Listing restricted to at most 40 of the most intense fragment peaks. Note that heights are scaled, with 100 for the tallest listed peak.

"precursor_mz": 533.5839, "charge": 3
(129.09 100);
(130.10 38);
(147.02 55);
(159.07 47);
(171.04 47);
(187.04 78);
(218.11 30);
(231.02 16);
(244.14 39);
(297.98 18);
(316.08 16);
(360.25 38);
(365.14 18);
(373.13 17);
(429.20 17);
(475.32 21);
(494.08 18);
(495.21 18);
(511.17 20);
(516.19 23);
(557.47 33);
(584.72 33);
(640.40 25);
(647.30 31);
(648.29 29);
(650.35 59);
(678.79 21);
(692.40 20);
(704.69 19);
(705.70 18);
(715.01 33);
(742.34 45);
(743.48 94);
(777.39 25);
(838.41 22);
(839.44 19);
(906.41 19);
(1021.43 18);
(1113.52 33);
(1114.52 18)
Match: LGEGEGSMTKDEFAK (confidence 0.99)
Explained intensity: 45%
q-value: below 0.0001
Neutral mass: 1597.730 Da
Ion assignments: y1-18 at 129.09; y1 at 147.02; b2 at 171.04; y2 at 218.11; b7^2+ at 316.08; y3 at 365.14; y4 at 494.08; y10^2+ at 557.47; y12^2+ at 650.35; y13^2+ at 715.01; y14^2+ at 743.48; y7 at 838.41; y10 at 1113.52; y10 13C at 1114.52

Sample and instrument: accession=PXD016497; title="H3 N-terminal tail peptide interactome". The sample was prepared from Xenopus laevis. Sample conditions: material: egg extract; extract: biotinylated H3.3 N-terminal tail peptide pull-down, streptavidin beads. The protease used was trypsin. Spectra were recorded on Orbitrap Fusion using HCD fragmentation. The fragment scans are low resolution (about ±0.5 m/z).